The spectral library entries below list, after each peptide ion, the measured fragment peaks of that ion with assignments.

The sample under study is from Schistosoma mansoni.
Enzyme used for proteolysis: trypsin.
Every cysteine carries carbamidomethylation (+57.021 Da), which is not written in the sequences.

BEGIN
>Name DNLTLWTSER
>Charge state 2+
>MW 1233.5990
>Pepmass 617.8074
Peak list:
86.096 [44] imm. L/I
88.040 [12] a1
110.071 [4]
120.081 [1]
129.102 [2]
130.065 [1]
136.076 [4]
143.045 [2]
158.092 [3] y1-NH3
175.119 [16] y1
185.056 [11]
187.144 [5] int(LT-CO)
195.040 [4]
197.129 [2] int(LT-H2O)
200.140 [7] int(NL-CO)
202.082 [11] a2
212.067 [10] b2-H2O
213.051 [7] b2-NH3
215.139 [5] int(LT)
227.175 [3]
228.134 [11] int(NL)
230.077 [74] b2
280.130 [2]
298.140 [4]
304.162 [2] y2
312.156 [2]
315.167 [2] a3
317.175 [6]
325.151 [1] b3-H2O
326.135 [2] b3-NH3
341.218 [9]
343.162 [8] b3
356.157 [1]
374.167 [3] y3-NH3
381.176 [4]
391.162 [2]
391.194 [8] y3
399.030 [2]
399.058 [2]
399.187 [3]
408.188 [1]
409.172 [16]
426.199 [14] b4-H2O
427.182 [5] b4-NH3
444.209 [8] b4
475.215 [4] y4-NH3
492.241 [37] y4
494.261 [2]
522.255 [3]
539.283 [2] b5-H2O
660.310 [5] y5-H2O
661.298 [6] y5-NH3
678.321 [100] y5
683.435 [14]
774.386 [1] y6-NH3
787.733 [1]
791.405 [74] y6
848.427 [4]
874.440 [8] y7-H2O
892.452 [98] y7
903.540 [2]
1005.538 [18] y8
1130.553 [2]
1177.883 [2]
END
Assignment confidence: very strong